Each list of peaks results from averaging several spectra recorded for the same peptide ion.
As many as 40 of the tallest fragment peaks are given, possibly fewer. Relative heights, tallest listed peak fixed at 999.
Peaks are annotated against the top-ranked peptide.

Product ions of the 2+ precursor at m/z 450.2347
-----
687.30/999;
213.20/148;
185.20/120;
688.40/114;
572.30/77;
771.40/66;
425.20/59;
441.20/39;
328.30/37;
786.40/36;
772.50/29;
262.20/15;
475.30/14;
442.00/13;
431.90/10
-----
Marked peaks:
m/z 185.20: a2
m/z 213.20: b2
m/z 262.20: y2
m/z 328.30: b3
m/z 425.20: y3
m/z 441.20: p-H2O++
m/z 475.30: b4
m/z 572.30: y4
m/z 687.30: y5
m/z 688.40: y5 isotope
m/z 786.40: y6
Suggested sequence: IVDFYSR
How sure: 0.99
Competing matches: none close
PTMs: none
Elemental formula: C42H62N10O12
Theoretical neutral mass: 898.4549 Da
Explained intensity: 93%
Bond coverage: 5 of 6
Protein match: ATP synthase subunit f, mitochondrial (atp17, O94377)
Protein's organism: Schizosaccharomyces pombe

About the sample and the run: This one is from Schizosaccharomyces pombe. The fragments were produced by CID. Fragment m/z values are accurate only to about 0.5.